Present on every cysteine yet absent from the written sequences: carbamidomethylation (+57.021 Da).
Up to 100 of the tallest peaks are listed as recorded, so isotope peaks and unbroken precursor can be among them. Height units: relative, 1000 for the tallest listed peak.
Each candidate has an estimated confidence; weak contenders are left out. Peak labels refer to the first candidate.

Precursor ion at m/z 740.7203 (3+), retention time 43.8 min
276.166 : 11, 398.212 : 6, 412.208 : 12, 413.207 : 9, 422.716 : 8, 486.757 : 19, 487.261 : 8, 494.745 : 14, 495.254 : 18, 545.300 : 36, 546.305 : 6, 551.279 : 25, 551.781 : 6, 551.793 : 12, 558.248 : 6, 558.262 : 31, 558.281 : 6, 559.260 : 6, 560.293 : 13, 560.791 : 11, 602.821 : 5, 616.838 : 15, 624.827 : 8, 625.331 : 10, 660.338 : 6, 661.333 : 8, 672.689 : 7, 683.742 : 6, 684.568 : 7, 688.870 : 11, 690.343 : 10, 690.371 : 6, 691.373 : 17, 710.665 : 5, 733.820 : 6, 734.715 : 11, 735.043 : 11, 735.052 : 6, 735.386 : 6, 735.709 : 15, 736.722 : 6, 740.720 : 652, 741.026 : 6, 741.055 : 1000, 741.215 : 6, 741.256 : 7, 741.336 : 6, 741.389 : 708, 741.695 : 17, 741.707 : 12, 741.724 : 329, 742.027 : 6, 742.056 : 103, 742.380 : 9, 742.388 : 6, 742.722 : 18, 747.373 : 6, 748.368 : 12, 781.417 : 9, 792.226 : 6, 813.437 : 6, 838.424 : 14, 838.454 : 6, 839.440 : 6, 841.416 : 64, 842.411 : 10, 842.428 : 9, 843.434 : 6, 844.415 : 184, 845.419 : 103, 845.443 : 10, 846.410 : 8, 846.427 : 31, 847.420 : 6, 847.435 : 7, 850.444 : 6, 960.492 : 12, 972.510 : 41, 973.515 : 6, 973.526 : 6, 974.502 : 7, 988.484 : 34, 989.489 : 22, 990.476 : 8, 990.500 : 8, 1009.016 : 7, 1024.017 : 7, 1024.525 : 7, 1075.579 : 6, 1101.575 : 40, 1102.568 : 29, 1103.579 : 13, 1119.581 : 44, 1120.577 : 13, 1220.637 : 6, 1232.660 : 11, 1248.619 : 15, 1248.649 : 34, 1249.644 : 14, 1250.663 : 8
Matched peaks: none made
Peptide: unassigned
Neutral mass: 2219.139 Da

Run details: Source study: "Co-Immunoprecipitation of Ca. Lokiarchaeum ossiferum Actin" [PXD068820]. The sample material stems from Candidatus Lokiarchaeum ossiferum. Recorded for this sample: material: formaldehyde-crosslinked cell lysate; treatment: IgG beads (control); extract: immunoprecipitation, on-bead digest. Digestion was done with trypsin. What were the spectra measured on? timsTOF HT.